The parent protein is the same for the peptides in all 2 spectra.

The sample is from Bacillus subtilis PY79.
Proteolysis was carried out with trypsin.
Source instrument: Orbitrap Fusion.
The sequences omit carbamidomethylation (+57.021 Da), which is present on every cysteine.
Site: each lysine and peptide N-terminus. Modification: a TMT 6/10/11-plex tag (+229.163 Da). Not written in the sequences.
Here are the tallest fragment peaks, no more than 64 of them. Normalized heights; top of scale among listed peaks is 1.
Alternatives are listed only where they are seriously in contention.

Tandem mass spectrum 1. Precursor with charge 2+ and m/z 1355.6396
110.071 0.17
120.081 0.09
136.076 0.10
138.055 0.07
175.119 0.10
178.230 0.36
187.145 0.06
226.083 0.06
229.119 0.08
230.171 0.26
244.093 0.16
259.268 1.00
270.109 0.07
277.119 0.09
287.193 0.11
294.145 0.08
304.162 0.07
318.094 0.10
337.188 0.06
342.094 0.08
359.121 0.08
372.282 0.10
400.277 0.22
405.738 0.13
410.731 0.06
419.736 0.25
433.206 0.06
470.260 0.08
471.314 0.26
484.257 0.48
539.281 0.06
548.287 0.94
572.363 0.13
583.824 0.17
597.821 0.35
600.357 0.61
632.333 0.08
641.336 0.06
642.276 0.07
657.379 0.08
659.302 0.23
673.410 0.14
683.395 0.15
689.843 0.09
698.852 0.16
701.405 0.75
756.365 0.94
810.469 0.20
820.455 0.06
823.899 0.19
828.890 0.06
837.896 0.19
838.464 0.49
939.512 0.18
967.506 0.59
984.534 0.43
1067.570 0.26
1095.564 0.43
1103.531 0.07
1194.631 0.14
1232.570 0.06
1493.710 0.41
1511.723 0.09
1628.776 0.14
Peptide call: GLAETHEQVSDDYFEGTIDQNL
Estimated confidence: confident
Marked peaks:
m/z 110.071: imm H
m/z 120.081: imm F
m/z 136.076: imm Y
m/z 229.119: y(2)-17
m/z 230.171: tag ion
m/z 244.093: int DQ
m/z 277.119: int FE
m/z 287.193: b(1)
m/z 318.094: int SDD
m/z 372.282: a(2)
m/z 400.277: b(2)
m/z 471.314: b(3)
m/z 572.363: a(4)
m/z 600.357: b(4)
m/z 673.410: a(5)
m/z 683.395: b(5)-18
m/z 689.843: b(11)-18(2+)
m/z 698.852: b(11)(2+)
m/z 701.405: b(5)
m/z 756.365: b(12)(2+)
m/z 810.469: a(6)
m/z 820.455: b(6)-18
m/z 828.890: b(13)-18(2+)
m/z 837.896: b(13)(2+)
m/z 838.464: b(6)
m/z 939.512: a(7)
m/z 967.506: b(7)
m/z 1067.570: a(8)
m/z 1095.564: b(8)
m/z 1194.631: b(9)
m/z 1493.710: b(12)-18
m/z 1511.723: b(12)

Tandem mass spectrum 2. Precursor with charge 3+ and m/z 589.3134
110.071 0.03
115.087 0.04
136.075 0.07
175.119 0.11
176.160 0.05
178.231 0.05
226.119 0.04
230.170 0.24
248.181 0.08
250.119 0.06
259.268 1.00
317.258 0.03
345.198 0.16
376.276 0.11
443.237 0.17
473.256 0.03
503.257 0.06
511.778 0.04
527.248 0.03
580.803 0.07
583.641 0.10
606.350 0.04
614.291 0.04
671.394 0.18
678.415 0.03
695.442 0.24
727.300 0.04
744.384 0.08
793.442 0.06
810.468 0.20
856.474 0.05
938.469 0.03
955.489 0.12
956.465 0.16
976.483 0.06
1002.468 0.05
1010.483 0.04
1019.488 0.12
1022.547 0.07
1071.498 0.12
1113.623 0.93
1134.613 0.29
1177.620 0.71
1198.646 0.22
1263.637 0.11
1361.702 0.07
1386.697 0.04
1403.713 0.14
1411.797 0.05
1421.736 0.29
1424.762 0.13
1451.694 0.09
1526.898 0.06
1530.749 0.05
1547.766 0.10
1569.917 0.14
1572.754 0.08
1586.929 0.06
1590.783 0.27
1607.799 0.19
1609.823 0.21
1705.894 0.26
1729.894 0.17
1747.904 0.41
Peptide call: N[+0.9840]GADRPDDYKR
Estimated confidence: confident
Marked peaks:
m/z 136.075: imm Y
m/z 175.119: y(1)
m/z 230.170: tag ion
m/z 345.198: b(1)
m/z 473.256: b(3)
m/z 511.778: y(6)(2+)
m/z 527.248: b(8)-18(2+)
m/z 583.641: p-17(3+)
m/z 678.415: y(3)-17
m/z 695.442: y(3)
m/z 744.384: b(5)
m/z 793.442: y(4)-17
m/z 810.468: y(4)
m/z 956.465: b(7)
m/z 1022.547: y(6)
m/z 1071.498: b(8)
m/z 1403.713: y(10)-18
m/z 1421.736: y(10)

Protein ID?
Uncharacterized protein YozQ (yozQ, Q7WY68).

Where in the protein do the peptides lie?
NGADRPDDYKR (5-15), GLAETHEQVSDDYFEGTIDQNL (75-96).

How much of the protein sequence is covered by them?
They account for 33 of the protein's 97 residues (34%).